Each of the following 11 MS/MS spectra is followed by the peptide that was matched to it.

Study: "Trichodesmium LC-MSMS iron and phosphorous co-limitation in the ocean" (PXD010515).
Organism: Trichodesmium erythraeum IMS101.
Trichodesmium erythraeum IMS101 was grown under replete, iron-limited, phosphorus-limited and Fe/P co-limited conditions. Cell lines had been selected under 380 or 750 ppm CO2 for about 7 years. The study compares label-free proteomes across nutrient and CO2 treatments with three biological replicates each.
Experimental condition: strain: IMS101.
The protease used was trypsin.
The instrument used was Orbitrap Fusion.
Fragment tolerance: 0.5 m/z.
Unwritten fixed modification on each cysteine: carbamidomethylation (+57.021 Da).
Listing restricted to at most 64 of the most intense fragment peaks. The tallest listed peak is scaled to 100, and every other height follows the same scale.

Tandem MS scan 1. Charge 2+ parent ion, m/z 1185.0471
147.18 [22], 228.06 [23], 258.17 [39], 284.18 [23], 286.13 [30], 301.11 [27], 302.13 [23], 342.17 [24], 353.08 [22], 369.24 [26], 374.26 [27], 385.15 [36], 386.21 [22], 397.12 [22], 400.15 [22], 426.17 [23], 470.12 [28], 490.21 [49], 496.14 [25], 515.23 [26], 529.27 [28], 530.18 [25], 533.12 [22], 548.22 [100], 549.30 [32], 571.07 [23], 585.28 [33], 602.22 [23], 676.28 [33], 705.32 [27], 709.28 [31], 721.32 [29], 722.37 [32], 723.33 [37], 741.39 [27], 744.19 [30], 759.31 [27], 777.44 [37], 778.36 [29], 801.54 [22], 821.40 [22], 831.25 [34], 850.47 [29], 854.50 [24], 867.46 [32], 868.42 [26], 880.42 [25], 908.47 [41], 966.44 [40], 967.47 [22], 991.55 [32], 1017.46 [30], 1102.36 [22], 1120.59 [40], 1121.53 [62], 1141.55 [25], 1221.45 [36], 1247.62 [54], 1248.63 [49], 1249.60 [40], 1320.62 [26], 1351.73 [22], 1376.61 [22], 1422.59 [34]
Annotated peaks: 147.18 (y1+), 490.21 (y4+), 676.28 (y5+), 777.44 (y6+), 908.47 (y7+), 1351.73 (y12+), 1422.59 (y13+), 286.13 (b2+), 400.15 (b3+), 385.15 (y3-H2O+), 759.31 (y6-H2O+), 831.25 (b7-NH3+), 1102.36 (b10-NH3+), 258.17 (a2+)
Hits:
- VWNGEDFVATGGEVMTWSQQK, probability 90%
PTMs: none
Explained intensity: 23%
From protein: Hemolysin-type calcium-binding region (Tery_0419, Q119E3)
Residues: 293-313

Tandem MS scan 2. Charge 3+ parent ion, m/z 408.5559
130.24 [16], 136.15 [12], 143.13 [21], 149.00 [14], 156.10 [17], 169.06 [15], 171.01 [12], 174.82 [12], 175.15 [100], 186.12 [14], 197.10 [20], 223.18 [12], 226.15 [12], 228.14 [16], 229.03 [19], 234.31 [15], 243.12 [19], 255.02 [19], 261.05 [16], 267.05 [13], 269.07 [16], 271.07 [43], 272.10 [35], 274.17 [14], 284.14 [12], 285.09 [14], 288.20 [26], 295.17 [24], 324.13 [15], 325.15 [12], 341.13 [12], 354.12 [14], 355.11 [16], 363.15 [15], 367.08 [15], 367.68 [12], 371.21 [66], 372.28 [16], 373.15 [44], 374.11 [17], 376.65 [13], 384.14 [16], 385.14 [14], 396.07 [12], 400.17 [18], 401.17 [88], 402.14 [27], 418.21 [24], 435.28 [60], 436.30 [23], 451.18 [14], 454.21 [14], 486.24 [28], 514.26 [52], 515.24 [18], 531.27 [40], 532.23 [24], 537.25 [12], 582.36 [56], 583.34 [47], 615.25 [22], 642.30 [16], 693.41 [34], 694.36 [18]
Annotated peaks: 175.15 (y1+), 288.20 (y2+), 435.28 (y3+), 582.36 (y4+), 401.17 (b3+), 514.26 (b4+), 642.30 (b5+), 418.21 (y3-NH3+), 384.14 (b3-NH3+), 373.15 (a3+), 402.14 (b3+ isotope), 436.30 (y3+ isotope), 515.24 (b4+ isotope)
Hits:
- DREIQFFLR, probability 99%
PTMs: none
Explained intensity: 36%
From protein: Uncharacterized protein (Tery_3953, Q10XP4)
Residues: 100-108

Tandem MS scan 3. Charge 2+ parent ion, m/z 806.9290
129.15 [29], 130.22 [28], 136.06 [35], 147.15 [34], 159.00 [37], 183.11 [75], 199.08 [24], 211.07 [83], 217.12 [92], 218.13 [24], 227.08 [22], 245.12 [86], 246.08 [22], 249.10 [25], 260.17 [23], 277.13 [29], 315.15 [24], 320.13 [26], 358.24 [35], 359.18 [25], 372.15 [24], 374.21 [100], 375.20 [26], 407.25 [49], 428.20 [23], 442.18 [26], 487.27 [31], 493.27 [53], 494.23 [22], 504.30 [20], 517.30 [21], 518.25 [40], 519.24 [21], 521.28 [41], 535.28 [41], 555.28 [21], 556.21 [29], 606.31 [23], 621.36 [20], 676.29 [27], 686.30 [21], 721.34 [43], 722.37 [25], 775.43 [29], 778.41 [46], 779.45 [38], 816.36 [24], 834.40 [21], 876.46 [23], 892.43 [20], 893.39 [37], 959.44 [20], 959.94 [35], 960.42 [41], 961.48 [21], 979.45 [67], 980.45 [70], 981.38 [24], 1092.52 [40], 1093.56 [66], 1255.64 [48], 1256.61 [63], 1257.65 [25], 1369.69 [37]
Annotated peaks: 147.15 (y1+), 260.17 (y2+), 407.25 (y3+), 535.28 (y4+), 778.41 (y6+), 979.45 (y8+), 1092.52 (y9+), 1255.64 (y10+), 245.12 (b2+), 358.24 (b3+), 521.28 (b4+), 129.15 (y1-H2O+), 517.30 (y4-H2O+), 227.08 (b2-H2O+), 217.12 (a2+), 493.27 (a4+), 606.31 (a5+), 721.34 (b6+ or y5+), 892.43 (y7+ or b8+), 136.06 (imm. Y), 159.00 (imm. W)
Hits:
- FPLYLSNGWQFLK, probability 99%
PTMs: none
Explained intensity: 38%
From protein: Magnesium-protoporphyrin IX monomethyl ester [oxidative] cyclase (acsF, Q118B4)
Residues: 329-341

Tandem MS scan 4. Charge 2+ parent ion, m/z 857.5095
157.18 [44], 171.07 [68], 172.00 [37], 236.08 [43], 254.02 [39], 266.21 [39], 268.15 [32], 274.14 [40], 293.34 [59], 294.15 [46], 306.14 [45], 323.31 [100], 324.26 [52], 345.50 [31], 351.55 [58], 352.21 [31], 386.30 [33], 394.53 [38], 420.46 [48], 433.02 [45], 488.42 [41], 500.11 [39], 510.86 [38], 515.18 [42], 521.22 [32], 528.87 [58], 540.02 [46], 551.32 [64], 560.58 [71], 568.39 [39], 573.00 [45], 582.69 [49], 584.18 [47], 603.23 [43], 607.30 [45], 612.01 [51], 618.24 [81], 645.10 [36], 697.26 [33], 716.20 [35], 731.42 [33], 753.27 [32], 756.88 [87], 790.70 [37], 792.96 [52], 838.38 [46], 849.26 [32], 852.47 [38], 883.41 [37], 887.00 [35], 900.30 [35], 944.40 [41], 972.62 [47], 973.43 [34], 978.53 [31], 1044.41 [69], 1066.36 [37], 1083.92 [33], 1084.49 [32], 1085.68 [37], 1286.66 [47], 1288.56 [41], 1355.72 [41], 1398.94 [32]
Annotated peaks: 420.46 (y4+), 618.24 (y6+), 731.42 (y7+), 972.62 (y10+), 1085.68 (y11+), 1398.94 (y14+), 157.18 (y1-H2O+), 973.43 (y10+ isotope)
Hits:
- TTLLSILAGLLTPTSGR, probability 90%
PTMs: none
Explained intensity: 13%
From protein: ABC transporter related (Tery_4480, Q10WA7)
Residues: 37-53

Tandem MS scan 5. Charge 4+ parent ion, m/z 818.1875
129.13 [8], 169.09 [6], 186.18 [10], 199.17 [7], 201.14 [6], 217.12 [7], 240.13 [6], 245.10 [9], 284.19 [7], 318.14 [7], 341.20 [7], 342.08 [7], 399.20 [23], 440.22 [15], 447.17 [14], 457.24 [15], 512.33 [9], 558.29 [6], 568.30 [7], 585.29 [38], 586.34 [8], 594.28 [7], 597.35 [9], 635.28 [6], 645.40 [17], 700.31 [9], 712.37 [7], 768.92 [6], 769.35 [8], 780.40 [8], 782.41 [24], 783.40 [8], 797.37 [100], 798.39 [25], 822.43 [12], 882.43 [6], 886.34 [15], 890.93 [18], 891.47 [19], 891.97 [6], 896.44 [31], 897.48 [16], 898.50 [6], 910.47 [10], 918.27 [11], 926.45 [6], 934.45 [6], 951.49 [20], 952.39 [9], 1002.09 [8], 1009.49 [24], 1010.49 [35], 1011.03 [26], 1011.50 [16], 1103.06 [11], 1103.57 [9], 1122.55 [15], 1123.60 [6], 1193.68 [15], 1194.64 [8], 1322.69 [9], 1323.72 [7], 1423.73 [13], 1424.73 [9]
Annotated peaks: 558.29 (y5+), 645.40 (y6+), 782.41 (y7+), 896.44 (y8+), 1009.49 (y9+), 1193.68 (y11+), 597.35 (y11++), 1322.69 (y12+), 1423.73 (y13+), 712.37 (y13++), 768.92 (y14++), 891.47 (y16++), 594.28 (y16+++), 926.45 (y17++), 1010.49 (y19++), 1103.06 (y21++), 318.14 (b3+), 934.45 (b9-H2O+), 918.27 (y26+++ or y17-NH3++), 1122.55 (b11+ or y10+), 783.40 (y7+ isotope), 897.48 (y8+ isotope), 1194.64 (y11+ isotope), 1323.72 (y12+ isotope), 1424.73 (y13+ isotope)
Hits:
- LGFAETFGEIGKPAAPFLTEALLNHSNAVVR, probability 99%
PTMs: none
Explained intensity: 38%
From protein: PBS lyase HEAT-like repeat (Tery_0978, Q117G5)
Residues: 91-121

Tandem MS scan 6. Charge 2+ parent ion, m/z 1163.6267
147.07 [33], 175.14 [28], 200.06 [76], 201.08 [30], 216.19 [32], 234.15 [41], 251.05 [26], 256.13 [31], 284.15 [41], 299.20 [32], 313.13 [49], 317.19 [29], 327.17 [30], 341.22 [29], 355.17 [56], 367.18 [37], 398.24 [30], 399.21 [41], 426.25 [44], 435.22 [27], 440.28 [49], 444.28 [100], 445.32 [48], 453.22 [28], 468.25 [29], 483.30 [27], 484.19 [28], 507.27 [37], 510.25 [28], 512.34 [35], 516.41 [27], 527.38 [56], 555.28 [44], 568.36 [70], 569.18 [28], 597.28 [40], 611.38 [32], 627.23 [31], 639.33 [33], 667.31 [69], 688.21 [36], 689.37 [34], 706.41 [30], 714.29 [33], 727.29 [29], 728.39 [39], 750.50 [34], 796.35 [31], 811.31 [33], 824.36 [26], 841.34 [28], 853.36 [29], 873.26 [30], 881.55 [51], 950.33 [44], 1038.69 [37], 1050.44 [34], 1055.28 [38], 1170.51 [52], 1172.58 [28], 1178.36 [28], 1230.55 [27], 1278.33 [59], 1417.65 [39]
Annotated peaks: 147.07 (y1+), 234.15 (y2+), 444.28 (y4+), 689.37 (y7+), 1417.65 (y14+), 200.06 (b2+), 313.13 (b3+), 426.25 (b4+), 568.36 (b6+), 667.31 (b7+), 398.24 (a4+), 881.55 (a9+), 569.18 (b6+ isotope)
Hits:
- AQLLAAVIEAQGMNNLSSAPLSK, probability 90%
PTMs: none
Explained intensity: 27%
From protein: Rho termination factor-like (Tery_0018, Q11AD2)
Residues: 34-56

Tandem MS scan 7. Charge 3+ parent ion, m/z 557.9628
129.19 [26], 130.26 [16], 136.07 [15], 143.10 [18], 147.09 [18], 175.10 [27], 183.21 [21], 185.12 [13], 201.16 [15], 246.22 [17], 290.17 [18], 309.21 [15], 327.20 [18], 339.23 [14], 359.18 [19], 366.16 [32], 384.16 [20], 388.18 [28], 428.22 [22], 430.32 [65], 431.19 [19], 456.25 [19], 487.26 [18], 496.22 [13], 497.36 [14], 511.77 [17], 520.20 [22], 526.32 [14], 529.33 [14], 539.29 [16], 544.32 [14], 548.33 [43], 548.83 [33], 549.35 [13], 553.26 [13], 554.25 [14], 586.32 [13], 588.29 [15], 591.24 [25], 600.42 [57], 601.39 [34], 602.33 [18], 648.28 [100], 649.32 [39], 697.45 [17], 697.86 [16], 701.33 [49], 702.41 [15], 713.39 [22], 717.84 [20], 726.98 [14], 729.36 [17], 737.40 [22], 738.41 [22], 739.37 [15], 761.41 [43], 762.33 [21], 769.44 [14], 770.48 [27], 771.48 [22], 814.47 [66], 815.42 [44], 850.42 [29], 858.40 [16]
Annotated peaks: 175.10 (y1+), 290.17 (y2+), 520.20 (y4+), 591.24 (y5+), 648.28 (y6+), 761.41 (y7+), 858.40 (y8+), 487.26 (b4+), 586.32 (b5+), 701.33 (b6+), 814.47 (b7+), 456.25 (b8++), 339.23 (b3-NH3+), 649.32 (y6+ isotope), 702.41 (b6+ isotope), 762.33 (y7+ isotope), 815.42 (b7+ isotope)
Hits:
- KVQMVDLPLGATEDR, probability 99%
PTMs: none
Explained intensity: 36%
From protein: Mg-protoporphyrin IX chelatase (Tery_3622, Q10YI2)
Residues: 152-166

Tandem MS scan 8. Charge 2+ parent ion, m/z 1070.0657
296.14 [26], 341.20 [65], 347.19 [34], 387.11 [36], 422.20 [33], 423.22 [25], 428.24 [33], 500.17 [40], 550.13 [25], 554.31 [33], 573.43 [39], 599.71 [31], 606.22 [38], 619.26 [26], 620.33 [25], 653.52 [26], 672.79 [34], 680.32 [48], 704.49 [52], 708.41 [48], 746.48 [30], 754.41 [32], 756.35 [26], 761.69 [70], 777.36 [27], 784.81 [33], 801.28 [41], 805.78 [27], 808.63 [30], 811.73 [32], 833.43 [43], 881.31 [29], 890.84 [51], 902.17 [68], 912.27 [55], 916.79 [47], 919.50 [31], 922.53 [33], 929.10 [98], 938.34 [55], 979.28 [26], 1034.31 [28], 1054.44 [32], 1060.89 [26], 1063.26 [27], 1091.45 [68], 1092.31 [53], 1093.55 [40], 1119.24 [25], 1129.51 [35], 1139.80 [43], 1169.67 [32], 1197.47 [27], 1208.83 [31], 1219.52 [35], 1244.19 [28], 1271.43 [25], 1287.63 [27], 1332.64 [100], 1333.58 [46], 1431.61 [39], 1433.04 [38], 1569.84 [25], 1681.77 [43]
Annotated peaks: 1091.45 (y10+), 1219.52 (y11+), 1332.64 (y12+), 1431.61 (y13+), 784.81 (y14++), 1681.77 (y15+), 890.84 (y16++), 1034.31 (y19++), 708.41 (b7+), 573.43 (b11++), 341.20 (b4-H2O+), 680.32 (a7+), 1060.89 (prec-H2O++), 1092.31 (y10+ isotope), 1333.58 (y12+ isotope)
Hits:
- ASVTVLHVIQPQVTSEGMSR, probability 90%
PTMs: none
Explained intensity: 29%
From protein: UspA (Tery_4503, Q10W85)
Residues: 31-50

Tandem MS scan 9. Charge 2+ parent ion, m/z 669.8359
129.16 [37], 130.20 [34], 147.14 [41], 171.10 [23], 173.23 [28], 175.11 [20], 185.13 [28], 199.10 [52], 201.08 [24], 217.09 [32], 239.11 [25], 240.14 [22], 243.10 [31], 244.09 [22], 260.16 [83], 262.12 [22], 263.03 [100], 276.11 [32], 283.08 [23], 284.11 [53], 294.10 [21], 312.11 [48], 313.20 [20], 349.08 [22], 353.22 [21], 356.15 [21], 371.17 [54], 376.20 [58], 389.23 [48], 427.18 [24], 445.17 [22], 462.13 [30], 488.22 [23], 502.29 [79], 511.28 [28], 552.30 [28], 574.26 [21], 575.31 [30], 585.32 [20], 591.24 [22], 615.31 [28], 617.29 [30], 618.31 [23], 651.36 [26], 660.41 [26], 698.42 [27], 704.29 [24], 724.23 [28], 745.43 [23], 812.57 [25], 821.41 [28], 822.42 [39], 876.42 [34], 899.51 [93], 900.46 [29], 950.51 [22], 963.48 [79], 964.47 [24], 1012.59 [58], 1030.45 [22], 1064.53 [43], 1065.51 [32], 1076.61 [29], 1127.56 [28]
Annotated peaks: 147.14 (y1+), 260.16 (y2+), 389.23 (y3+), 502.29 (y4+), 615.31 (y5+), 876.42 (y7+), 963.48 (y8+), 1076.61 (y9+), 263.03 (b2+), 376.20 (b3+), 724.23 (b6+), 950.51 (b8+), 129.16 (y1-H2O+), 745.43 (y6-NH3+), 445.17 (b4-H2O+), 964.47 (y8+ isotope)
Hits:
- M(+15.99)DLSNM(+15.99)IIELK, probability 99%
PTMs: oxidation on M1 and oxidation on M6
Explained intensity: 34%
From protein: Band 7 protein (Tery_0313, Q119N5)
Residues: 73-83

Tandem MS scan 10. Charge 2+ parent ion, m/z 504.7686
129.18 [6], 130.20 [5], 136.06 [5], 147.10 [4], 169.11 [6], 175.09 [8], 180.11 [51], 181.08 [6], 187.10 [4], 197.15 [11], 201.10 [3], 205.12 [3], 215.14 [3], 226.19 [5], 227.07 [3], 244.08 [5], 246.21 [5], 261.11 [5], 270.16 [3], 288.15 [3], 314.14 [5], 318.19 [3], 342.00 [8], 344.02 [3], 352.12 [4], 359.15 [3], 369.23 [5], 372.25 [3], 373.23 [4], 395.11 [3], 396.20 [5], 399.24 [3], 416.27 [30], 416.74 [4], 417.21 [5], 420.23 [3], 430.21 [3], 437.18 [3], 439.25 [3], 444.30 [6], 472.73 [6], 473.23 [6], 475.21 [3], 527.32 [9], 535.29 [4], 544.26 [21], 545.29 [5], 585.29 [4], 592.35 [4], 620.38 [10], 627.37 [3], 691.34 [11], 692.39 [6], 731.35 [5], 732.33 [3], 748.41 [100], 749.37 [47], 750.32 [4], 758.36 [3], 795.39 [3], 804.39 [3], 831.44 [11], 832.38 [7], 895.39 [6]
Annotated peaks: 175.09 (y1+), 246.21 (y2+), 359.15 (y3+), 416.27 (y4+), 544.26 (y5+), 691.34 (y6+), 748.41 (y7+), 895.39 (y8+), 261.11 (b2+), 318.19 (b3+), 399.24 (y4-NH3+), 527.32 (y5-NH3+), 731.35 (y7-NH3+), 437.18 (a4+), 545.29 (y5+ isotope), 692.39 (y6+ isotope), 732.33 (y7-NH3+ isotope), 749.37 (y7+ isotope)
Hits:
- LM(+15.99)GFQGLAR, probability 99%
PTMs: oxidation on M2
Explained intensity: 51%
From protein: Large ribosomal subunit assembly factor BipA (bipA, Q10WE5)
Residues: 254-262

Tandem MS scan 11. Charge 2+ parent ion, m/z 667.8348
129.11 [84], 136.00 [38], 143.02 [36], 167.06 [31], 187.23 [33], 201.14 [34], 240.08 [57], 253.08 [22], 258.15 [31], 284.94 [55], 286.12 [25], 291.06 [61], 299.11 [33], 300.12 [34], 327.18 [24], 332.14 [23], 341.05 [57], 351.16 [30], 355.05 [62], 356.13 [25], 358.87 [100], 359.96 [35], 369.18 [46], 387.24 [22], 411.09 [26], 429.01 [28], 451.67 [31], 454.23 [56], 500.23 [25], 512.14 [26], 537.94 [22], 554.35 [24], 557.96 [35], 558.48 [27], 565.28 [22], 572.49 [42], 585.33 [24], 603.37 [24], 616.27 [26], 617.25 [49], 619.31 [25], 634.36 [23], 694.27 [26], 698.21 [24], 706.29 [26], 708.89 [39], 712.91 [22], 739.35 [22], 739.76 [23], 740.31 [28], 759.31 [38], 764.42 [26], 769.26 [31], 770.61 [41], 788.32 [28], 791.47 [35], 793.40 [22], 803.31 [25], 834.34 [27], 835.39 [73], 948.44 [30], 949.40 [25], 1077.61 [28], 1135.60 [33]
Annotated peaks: 291.06 (y3+), 454.23 (y4+), 617.25 (y5+), 764.42 (y6+), 835.39 (y7+), 948.44 (y8+), 1077.61 (y9+), 603.37 (y10++), 258.15 (b2+), 387.24 (b3+), 500.23 (b4+), 129.11 (y1-H2O+), 240.08 (b2-H2O+), 369.18 (b3-H2O+), 554.35 (b5-NH3+), 136.00 (imm. Y)
Hits:
- EKEIAFYYSGK, probability 99%
PTMs: none
Explained intensity: 31%
From protein: DUF4090 domain-containing protein (Tery_4020, Q10XI6)
Residues: 93-103